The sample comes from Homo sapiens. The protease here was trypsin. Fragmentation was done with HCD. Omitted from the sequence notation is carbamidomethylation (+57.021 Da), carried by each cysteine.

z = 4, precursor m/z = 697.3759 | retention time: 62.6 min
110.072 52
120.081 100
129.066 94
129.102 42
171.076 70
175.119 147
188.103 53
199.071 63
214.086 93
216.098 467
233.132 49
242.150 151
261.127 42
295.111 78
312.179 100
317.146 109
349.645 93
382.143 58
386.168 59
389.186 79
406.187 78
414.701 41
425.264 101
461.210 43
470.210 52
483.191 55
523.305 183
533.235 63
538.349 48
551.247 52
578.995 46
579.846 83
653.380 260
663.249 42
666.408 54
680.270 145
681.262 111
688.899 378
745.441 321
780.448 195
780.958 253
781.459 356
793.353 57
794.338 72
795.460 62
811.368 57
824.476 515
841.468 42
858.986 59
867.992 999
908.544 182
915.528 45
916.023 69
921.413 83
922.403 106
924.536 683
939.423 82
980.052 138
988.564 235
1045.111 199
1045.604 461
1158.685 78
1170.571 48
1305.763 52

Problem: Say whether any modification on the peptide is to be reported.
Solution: Yes (oxidation on M6).

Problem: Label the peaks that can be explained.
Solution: 175.12 -> y1 +R, 312.18 -> y2 +H, 425.26 -> y3 +I, 538.35 -> y4 +I, 666.41 -> y5 +Q, 780.45 -> y6 +N, 908.54 -> y7 +K, 1045.60 -> y8 +H, 523.31 -> y8^2+, 1158.69 -> y9 +L, 579.85 -> y9^2+, 1305.76 -> y10 +F, 653.38 -> y10^2+, 688.90 -> y11^2+ +A, 745.44 -> y12^2+ +L, 780.96 -> y13^2+ +A, 824.48 -> y14^2+ +S, 867.99 -> y15^2+ +S, 579.00 -> y15^3+, 924.54 -> y16^2+ +L, 988.56 -> y17^2+ +Q, 1045.11 -> y18^2+ +L, 216.10 -> b2 +TN, 317.15 -> b3 +T, 551.25 -> b5 +SF, 811.37 -> b7 +M(ox)L, 939.42 -> b8 +Q, 858.99 -> y15-H2O^2+, 915.53 -> y16-H2O^2+, 916.02 -> y16-NH3^2+, 980.05 -> y17-NH3^2+, 199.07 -> b2-NH3, 386.17 -> b4-H2O, 533.24 -> b5-H2O, 680.27 -> b6-H2O, 681.26 -> b6-NH3, 793.35 -> b7-H2O, 794.34 -> b7-NH3, 921.41 -> b8-H2O, 922.40 -> b8-NH3, 188.10 -> a2, 233.13 -> internal M(ox)L-CO, 242.15 -> internal LQ, 261.13 -> internal M(ox)L, 295.11 -> internal FM(ox), 382.14 -> internal SFM(ox), 389.19 -> internal M(ox)LQ, 483.19 -> internal TSFM(ox), 110.07 -> immonium H, 120.08 -> immonium F, 781.46 -> y13^2+ M+1

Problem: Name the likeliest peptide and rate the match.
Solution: TNTSFM(ox)LQLSSALAFLHKNQIIHR
ID confidence: very high

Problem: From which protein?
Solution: Serine/threonine-protein kinase PDIK1L (PDIK1L, Q8N165), residues 140 to 163.

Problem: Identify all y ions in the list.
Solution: y1, y2, y3, y4, y5, y6, y7, y8, y9, y10, y11, y12, y13, y14, y15, y16, y17 and y18.

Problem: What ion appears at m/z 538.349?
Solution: The peak at m/z 538.349 is y4: the last 4 residues (IIHR), charge 1+.

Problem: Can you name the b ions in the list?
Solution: b2, b3, b5, b7 and b8.